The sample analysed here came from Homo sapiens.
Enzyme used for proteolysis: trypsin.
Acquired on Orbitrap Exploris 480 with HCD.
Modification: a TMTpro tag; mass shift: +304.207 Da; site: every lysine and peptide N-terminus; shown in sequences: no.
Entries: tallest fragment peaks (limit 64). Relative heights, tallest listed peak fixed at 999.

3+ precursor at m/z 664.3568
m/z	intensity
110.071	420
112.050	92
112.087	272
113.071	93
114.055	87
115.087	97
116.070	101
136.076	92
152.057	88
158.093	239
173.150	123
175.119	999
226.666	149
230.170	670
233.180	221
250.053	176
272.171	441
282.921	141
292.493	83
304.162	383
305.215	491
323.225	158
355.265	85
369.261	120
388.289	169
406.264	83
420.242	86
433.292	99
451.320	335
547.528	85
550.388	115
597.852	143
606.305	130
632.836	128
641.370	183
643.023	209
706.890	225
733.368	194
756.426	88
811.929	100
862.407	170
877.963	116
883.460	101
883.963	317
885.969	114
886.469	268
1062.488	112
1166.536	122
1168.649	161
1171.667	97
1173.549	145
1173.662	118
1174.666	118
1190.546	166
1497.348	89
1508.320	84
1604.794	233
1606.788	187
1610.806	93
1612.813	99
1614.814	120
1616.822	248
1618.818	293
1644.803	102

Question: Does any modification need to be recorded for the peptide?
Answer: Yes, it is modified: oxidation on M11.

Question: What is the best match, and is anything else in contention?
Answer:
- KQAEESMVASM(+15.99)R, probability 95%

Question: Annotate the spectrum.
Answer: 112.087 = imm(R-NH3); 158.093 = y1-NH3; 175.119 = y1; 305.215 = whole tag; 369.261 = b1 2+; 433.292 = b2 2+; 597.852 = b5 2+; 641.370 = b6 2+; 643.023 = precursor-CH4SO 3+; 706.890 = b7 2+; 733.368 = y7-CH4SO; 756.426 = b8 2+; 862.407 = y8-CH4SO; 1062.488 = y10-CH4SO; 1190.546 = y11-CH4SO

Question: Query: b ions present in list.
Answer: b1, b2, b5, b6, b7 and b8.

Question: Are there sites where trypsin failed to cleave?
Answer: Missed cleavages: 1; C-terminal to K1.

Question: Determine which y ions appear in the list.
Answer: y1.